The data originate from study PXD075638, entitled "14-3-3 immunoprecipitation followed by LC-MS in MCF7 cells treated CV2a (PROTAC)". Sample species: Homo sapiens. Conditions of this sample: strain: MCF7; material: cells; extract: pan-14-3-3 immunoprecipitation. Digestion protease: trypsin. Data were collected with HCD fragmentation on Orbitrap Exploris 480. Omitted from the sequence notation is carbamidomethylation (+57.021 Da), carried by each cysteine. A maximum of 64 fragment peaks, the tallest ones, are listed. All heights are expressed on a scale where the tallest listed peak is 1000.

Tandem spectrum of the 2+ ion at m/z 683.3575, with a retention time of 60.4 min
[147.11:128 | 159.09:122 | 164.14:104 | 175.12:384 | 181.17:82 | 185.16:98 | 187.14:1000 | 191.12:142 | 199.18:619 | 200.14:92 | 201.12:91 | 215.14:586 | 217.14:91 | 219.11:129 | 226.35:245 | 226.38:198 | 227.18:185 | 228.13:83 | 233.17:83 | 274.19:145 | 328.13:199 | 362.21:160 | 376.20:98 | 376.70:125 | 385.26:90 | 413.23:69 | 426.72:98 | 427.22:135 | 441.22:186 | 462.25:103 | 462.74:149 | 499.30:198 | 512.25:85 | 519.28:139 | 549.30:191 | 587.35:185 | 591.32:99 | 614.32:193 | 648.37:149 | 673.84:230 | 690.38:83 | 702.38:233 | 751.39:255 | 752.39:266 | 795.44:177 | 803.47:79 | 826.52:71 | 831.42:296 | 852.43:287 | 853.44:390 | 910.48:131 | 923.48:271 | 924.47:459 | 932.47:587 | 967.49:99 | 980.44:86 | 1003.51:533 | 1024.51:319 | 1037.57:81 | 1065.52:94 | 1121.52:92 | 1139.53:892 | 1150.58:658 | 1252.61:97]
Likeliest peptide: LLDGGDFVSLSSR - 99%
Molecular formula: C59H96N16O21
Error: +5.0 ppm
Explained intensity: 24%
Source protein: Early estrogen-induced gene 1 protein (EEIG1, Q5T9C2)
Residues: 37-49
Protein's organism: Homo sapiens
Residues whose order the peaks leave open: S9-S12
What each peak is: 175.12 y1, 199.18 a2, 227.18 b2, 549.30 y5, 648.37 y6, 795.44 y7, 910.48 y8, 967.49 y9, 1024.51 y10, 1121.52 y11-H2O, 1139.53 y11, 1252.61 y12